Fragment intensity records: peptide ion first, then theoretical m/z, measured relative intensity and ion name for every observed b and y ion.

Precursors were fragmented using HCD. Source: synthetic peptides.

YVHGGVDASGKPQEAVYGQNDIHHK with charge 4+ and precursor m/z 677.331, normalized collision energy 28
147.113 207 y1
263.139 177 b2
267.661 117 y4(2+)
284.172 412 y2
325.174 38 y5(2+)
364.672 25 b7(2+)
382.196 243 y6(2+)
400.190 856 b8(2+)
400.198 856 b3
421.231 262 y3
443.706 55 b9(2+)
446.225 109 y7(2+)
457.219 134 b4
474.736 286 y8(2+)
475.897 93 b14(3+)
499.576 141 b15(3+)
514.241 74 b5
532.599 46 b16(3+)
534.315 202 y4
536.265 92 b11(2+)
545.934 488 y14(3+)
556.268 652 y9(2+)
605.802 96 y10(2+)
607.639 45 y16(3+)
613.309 145 b6
641.320 65 y11(2+)
648.646 44 b19(3+)
648.820 61 b13(2+)
649.342 241 y5
660.329 505 y18(3+)
698.672 82 y19(3+)
705.842 43 y12(2+)
713.341 359 b14(2+)
728.336 336 b7
731.694 38 y20(3+)
748.860 932 b15(2+)
750.701 109 y21(3+)
763.385 494 y6
769.709 874 y22(3+)
798.394 999 b16(2+)
799.373 607 b8
808.384 179 b23(3+)
815.395 854 y23(3+)
818.397 971 y14(2+)
854.070 86 b24(3+)
879.926 195 b17(2+)
886.405 136 b9
891.443 106 y7
908.437 116 b18(2+)
910.956 53 y16(2+)
943.427 170 b10
948.465 496 y8
954.472 86 y17(2+)
972.466 74 b19(2+)
1071.522 169 b11
1087.001 99 b21(2+)
1111.528 323 y9
1143.543 52 b22(2+)
1210.596 57 y10

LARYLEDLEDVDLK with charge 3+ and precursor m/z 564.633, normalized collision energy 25
147.113 70 y1
185.128 44 b2
237.650 4 y4(2+)
252.650 5 b4(2+)
260.197 269 y2
295.163 6 y5(2+)
309.192 42 b5(2+)
341.230 29 b3
359.685 30 y6(2+)
373.713 120 b6(2+)
375.224 127 y3
416.227 110 y7(2+)
431.227 499 b7(2+)
473.740 25 y8(2+)
474.292 117 y4
487.769 133 b8(2+)
504.293 47 b4
552.290 72 b9(2+)
589.319 704 y5
609.804 61 b10(2+)
617.377 217 b5
716.851 18 b12(2+)
718.362 999 y6
746.420 241 b6
754.386 88 y12(2+)
789.904 136 y13(2+)
831.446 181 y7
861.446 855 b7
946.473 247 y8
974.531 210 b8
1075.515 52 y9
1103.573 15 b9
1218.600 22 b10
1432.695 9 b12

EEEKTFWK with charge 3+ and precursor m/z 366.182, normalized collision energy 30
147.113 648 y1
240.634 32 y3(2+)
259.092 13 b2
333.192 999 y2
355.205 88 y5(2+)
419.727 17 y6(2+)
480.261 406 y3
581.308 356 y4
709.403 29 y5
838.446 11 y6

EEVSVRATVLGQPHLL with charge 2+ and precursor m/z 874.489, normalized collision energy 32
259.092 59 b2
382.245 59 y3
479.298 396 y4
486.261 13 b9(2+)
542.803 18 b10(2+)
571.314 13 b11(2+)
635.344 88 b12(2+)
664.378 46 y6
683.870 22 b13(2+)
700.362 21 b6
745.446 23 y14(2+)
752.399 641 b14(2+)
777.462 64 y7
808.941 232 b15(2+)
872.447 27 b8
971.516 140 b9
1048.615 15 y10
1084.600 152 b10
1141.621 135 b11
1269.680 999 b12

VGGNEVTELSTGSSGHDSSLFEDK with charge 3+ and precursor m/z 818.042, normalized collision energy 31
147.113 197 y1
157.097 240 b2
214.119 114 b3
262.140 503 y2
326.171 23 y5(2+)
328.162 217 b4
391.182 201 y3
457.204 417 b5
538.251 338 y4
539.246 245 y9(2+)
556.273 137 b6
567.757 46 y10(2+)
611.273 73 y11(2+)
651.335 74 y5
654.789 55 y12(2+)
683.299 186 y13(2+)
733.823 288 y14(2+)
738.367 101 y6
777.339 665 y15(2+)
786.363 54 b8
825.399 222 y7
833.881 494 y16(2+)
898.403 293 y17(2+)
940.426 318 y8
948.927 999 y18(2+)
998.461 362 y19(2+)
1062.982 54 y20(2+)
1077.485 101 y9
1134.506 161 y10
1177.025 129 y23(2+)
1221.538 154 y11
1308.570 120 y12
1365.592 242 y13
1466.639 175 y14
1553.671 214 y15
1666.755 64 y16

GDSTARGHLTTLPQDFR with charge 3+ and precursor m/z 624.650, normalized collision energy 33
173.056 62 b2
175.119 738 y1
283.140 66 y4(2+)
322.187 835 y2
331.666 193 y5(2+)
391.681 310 b8(2+)
437.214 81 y3
448.223 301 b9(2+)
498.746 140 b10(2+)
549.270 151 b11(2+)
565.273 151 y4
588.274 81 b6
645.295 142 b7
662.326 999 y5
718.368 88 b14(2+)
775.410 175 y6
782.354 235 b8
876.457 188 y7
977.505 187 y8

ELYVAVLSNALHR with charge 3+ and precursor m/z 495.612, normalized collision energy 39
156.593 10 y2(2+)
175.119 472 y1
213.135 8 y3(2+)
243.134 272 b2
248.653 25 y4(2+)
305.675 60 y5(2+)
312.178 293 y2
349.191 174 y6(2+)
405.733 286 y7(2+)
406.197 17 b3
425.262 258 y3
455.267 87 y8(2+)
490.785 103 y9(2+)
496.299 259 y4
505.266 19 b4
540.320 17 y10(2+)
576.303 31 b5
610.342 318 y5
697.374 999 y6
810.458 769 y7
909.526 161 y8
980.564 247 y9
1079.632 17 y10

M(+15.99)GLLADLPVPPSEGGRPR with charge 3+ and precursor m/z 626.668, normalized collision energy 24
175.119 17 y1
205.064 121 b2
318.148 427 b3
431.232 128 b4
476.752 225 y9(2+)
502.269 84 b5
526.286 11 y10(2+)
574.812 572 y11(2+)
617.296 119 b6
631.354 456 y12(2+)
688.868 510 y13(2+)
724.386 802 y14(2+)
730.380 73 b7
780.928 999 y15(2+)
837.470 85 y16(2+)
865.981 64 y17(2+)
926.502 22 b9
952.496 17 y9

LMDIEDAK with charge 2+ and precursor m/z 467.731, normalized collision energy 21
147.113 8 y1
218.150 82 y2
245.132 269 b2
333.177 19 y3
345.669 3 y6(2+)
360.159 75 b3
411.189 36 y7(2+)
462.219 57 y4
473.243 11 b4
575.304 85 y5
602.285 5 b5
690.330 999 y6
717.312 23 b6
788.349 1 b7
821.371 244 y7

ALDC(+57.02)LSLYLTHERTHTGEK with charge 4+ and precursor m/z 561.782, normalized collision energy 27
147.113 41 y1
185.128 224 b2
300.155 63 b3
414.720 15 y7(2+)
434.225 28 y4
460.186 20 b4
479.241 24 y8(2+)
491.248 41 y12(3+)
528.943 54 y13(3+)
547.771 78 y9(2+)
557.953 120 y14(3+)
558.615 25 b14(3+)
573.270 12 b5
595.648 106 y15(3+)
598.294 146 y10(2+)
604.302 16 b15(3+)
644.324 20 b11(2+)
648.991 226 y16(3+)
654.836 225 y11(2+)
660.302 34 b6
672.331 39 y6
687.334 588 y17(3+)
725.028 45 y18(3+)
736.368 493 y12(2+)
792.910 324 y13(2+)
828.432 30 y7
836.426 999 y14(2+)
837.419 174 b14(2+)
892.968 552 y15(2+)
972.983 32 y16(2+)
1094.534 15 y9
1195.581 14 y10

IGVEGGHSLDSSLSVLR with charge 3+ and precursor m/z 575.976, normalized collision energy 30
171.113 173 b2
175.119 71 y1
270.181 35 b3
288.203 47 y2
387.271 35 y3
399.224 29 b4
474.303 185 y4
526.754 18 b11(2+)
587.388 67 y5
607.330 53 y11(2+)
635.841 27 y12(2+)
664.352 221 y13(2+)
674.420 41 y6
719.862 187 b15(2+)
728.873 278 y14(2+)
737.358 31 b8
761.452 95 y7
778.407 202 y15(2+)
806.918 999 y16(2+)
876.479 118 y8
989.563 73 y9
1076.595 95 y10